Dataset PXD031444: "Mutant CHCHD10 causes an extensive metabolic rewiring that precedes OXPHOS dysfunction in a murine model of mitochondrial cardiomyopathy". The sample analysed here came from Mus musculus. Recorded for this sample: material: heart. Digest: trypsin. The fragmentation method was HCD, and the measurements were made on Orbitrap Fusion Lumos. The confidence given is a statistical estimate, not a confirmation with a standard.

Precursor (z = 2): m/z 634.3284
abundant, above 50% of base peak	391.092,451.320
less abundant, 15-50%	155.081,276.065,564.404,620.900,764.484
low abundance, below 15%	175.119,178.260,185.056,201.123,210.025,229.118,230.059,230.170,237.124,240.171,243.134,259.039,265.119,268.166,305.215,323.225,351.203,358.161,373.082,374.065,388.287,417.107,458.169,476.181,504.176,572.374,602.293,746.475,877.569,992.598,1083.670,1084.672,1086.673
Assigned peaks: y1 (451.32); y2 (564.40); y4 (764.48); y5 (877.57); y6 (992.60); b2 (276.07); b3 (391.09); b4 (504.18); y4-H2O (746.48); b3-H2O (373.08); a4 (476.18); internal DL-CO (201.12); internal DL (229.12); internal LE (243.13); internal DLE (358.16); cleaved tag (305.22)
Candidates, best first:
#1 C[Carbamidomethyl]DDLEALK[TMTpro] - 0.99
Modifications: carbamidomethylation on C1 and a TMTpro tag on K8 | Elemental formula: C47[13C]7H91N11[15N]2O19S | Calculated monoisotopic mass: 1266.6450 Da | Error: -2.2 ppm | Explained intensity: 67% | Bonds covered: 5 of 7 | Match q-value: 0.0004 | Organism: Mus musculus